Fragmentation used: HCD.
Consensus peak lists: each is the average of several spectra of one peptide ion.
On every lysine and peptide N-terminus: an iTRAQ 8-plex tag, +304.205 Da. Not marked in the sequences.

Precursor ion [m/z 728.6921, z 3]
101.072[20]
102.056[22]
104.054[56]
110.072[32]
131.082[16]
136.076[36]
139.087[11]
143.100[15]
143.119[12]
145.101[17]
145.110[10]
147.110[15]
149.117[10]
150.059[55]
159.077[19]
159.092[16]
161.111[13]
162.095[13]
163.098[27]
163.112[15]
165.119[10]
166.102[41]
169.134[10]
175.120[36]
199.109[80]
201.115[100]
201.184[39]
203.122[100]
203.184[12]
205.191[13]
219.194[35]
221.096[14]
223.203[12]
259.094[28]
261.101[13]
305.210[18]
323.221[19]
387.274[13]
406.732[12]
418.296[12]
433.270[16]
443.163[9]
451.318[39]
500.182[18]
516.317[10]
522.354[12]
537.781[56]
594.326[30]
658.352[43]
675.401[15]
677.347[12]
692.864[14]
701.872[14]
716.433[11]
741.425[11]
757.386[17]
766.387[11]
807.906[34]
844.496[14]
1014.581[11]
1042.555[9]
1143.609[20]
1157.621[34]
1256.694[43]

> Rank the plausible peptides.
1) QLEHFDLQSETLMSAM [99%]

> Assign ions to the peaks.
101.07 is imm Q; 102.06 is imm E; 104.05 is imm M; 110.07 is imm H; 150.06 is y1; 221.10 is y2; 305.21 is cleaved tag; 406.73 is b4++; 433.27 is b1; 537.78 is b6++; 594.33 is b7++; 658.35 is b8++; 675.40 is b3; 692.86 is b9-H2O++; 701.87 is b9++; 757.39 is b10-H2O++; 766.39 is b10++; 807.91 is b11-H2O++

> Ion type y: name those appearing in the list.
y1 and y2.

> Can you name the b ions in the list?
b1, b3, b4, b6, b7, b8, b9 and b10.